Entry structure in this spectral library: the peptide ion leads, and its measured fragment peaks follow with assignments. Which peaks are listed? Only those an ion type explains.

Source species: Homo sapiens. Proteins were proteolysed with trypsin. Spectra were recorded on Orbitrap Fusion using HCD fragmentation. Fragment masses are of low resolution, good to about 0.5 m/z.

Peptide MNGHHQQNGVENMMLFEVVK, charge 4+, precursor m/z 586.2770
	674.01 | 1.00 b12++
	734.45 | 0.77 y6
	621.40 | 0.50 y5
	617.00 | 0.42 b11++
	502.94 | 0.41 b9++
	735.43 | 0.34 y6 M+1
	739.50 | 0.34 b13++
	865.48 | 0.30 y7
	552.43 | 0.29 b10++
	474.34 | 0.28 y4
	129.11 | 0.27 y1-H2O
	622.36 | 0.26 y5 M+1
	246.18 | 0.22 y2
	147.06 | 0.20 y1
	345.31 | 0.16 y3
	173.11 | 0.16 y3++
	866.42 | 0.15 y7 M+1
	805.08 | 0.12 b14++
	475.28 | 0.11 y4 M+1
	1103.51 | 0.09 b10
	1004.49 | 0.05 b9
	947.46 | 0.05 b8
	1232.54 | 0.02 b11
	1233.61 | 0.02 b11 M+1
	1104.49 | 0.02 b10 M+1
	1110.63 | 0.02 y9
P(correct): 99%

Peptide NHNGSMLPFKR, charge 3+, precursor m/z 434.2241
	547.34 | 1.00 y4
	175.12 | 0.43 y1
	274.28 | 0.37 y4++
	548.34 | 0.31 y4 M+1
	623.30 | 0.20 b6-H2O
	510.28 | 0.15 b5
	252.19 | 0.15 b2
	158.07 | 0.13 y1-NH3
	450.23 | 0.12 y3
	120.26 | 0.11 F immonium
	387.42 | 0.08 y6-H2O++
	754.47 | 0.04 b7
	1031.68 | 0.03 y9-H2O
	737.27 | 0.03 b7-NH3
	791.42 | 0.02 y6
P(correct): 99%

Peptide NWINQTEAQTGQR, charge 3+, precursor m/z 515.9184
	461.31 | 1.00 y4
	660.39 | 0.94 y6
	273.18 | 0.74 a2
	589.37 | 0.57 y5
	301.17 | 0.53 b2
	360.22 | 0.50 y3
	414.32 | 0.45 b3
	789.38 | 0.39 y7
	661.39 | 0.37 y6 M+1
	175.17 | 0.29 y1
	370.35 | 0.26 b6-H2O++
	572.34 | 0.25 y5-NH3
	159.07 | 0.21 W immonium
	462.33 | 0.20 y4 M+1
	286.29 | 0.20 y2-NH3 or y5-H2O++
	790.39 | 0.18 y7 M+1
	590.38 | 0.16 y5 M+1
	284.16 | 0.16 b2-NH3
	415.25 | 0.15 b3 M+1
	642.36 | 0.15 y6-H2O
	890.46 | 0.14 y8
	656.35 | 0.14 b5
	771.39 | 0.13 y7-H2O
	739.36 | 0.11 b6-H2O
	869.42 | 0.07 b7-NH3
	1018.46 | 0.04 y9
	940.47 | 0.03 b8-NH3
	957.39 | 0.03 b8
	1000.53 | 0.02 y9-H2O
	1019.45 | 0.02 y9 M+1
	1001.50 | 0.02 y9-H2O M+1
	1132.59 | 0.01 y10
P(correct): 99%

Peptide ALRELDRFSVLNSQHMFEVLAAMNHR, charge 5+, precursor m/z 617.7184
	725.69 | 1.00 b18+++
	628.34 | 0.46 y5
	699.44 | 0.43 y6
	758.71 | 0.41 b19+++
	682.64 | 0.38 b17+++
	815.62 | 0.33 b14++
	557.27 | 0.26 y4
	175.15 | 0.23 y1
	426.22 | 0.22 y3
	633.39 | 0.20 y16+++ or b16+++
	700.35 | 0.16 y6 M+1
	884.08 | 0.16 b15++ or y15-H2O++
	279.21 | 0.11 y4++
	812.47 | 0.10 y7
	314.68 | 0.07 y5++
	1087.71 | 0.07 b18++
	312.13 | 0.06 y2
P(correct): 99%

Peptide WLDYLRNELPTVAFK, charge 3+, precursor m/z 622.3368
	783.61 | 1.00 y13++
	159.06 | 0.73 W immonium
	272.16 | 0.60 a2
	840.18 | 0.53 y14++
	662.43 | 0.35 y6
	294.25 | 0.33 y2
	136.13 | 0.28 Y immonium
	130.05 | 0.27 y1-NH3
	726.17 | 0.24 y12++
	147.13 | 0.23 y1
	365.28 | 0.22 y3
	129.12 | 0.21 y1-H2O
	904.45 | 0.18 y8
	663.35 | 0.15 y6 M+1
	300.16 | 0.11 b2
	644.45 | 0.11 y11++ or y6-H2O
	331.92 | 0.11 y6++
	905.51 | 0.09 y8 M+1
	1073.53 | 0.08 b8-NH3
	1018.60 | 0.08 y9
	1074.54 | 0.06 b8-NH3 M+1
	593.51 | 0.05 b9-H2O++
	1090.58 | 0.05 b8
P(correct): 99%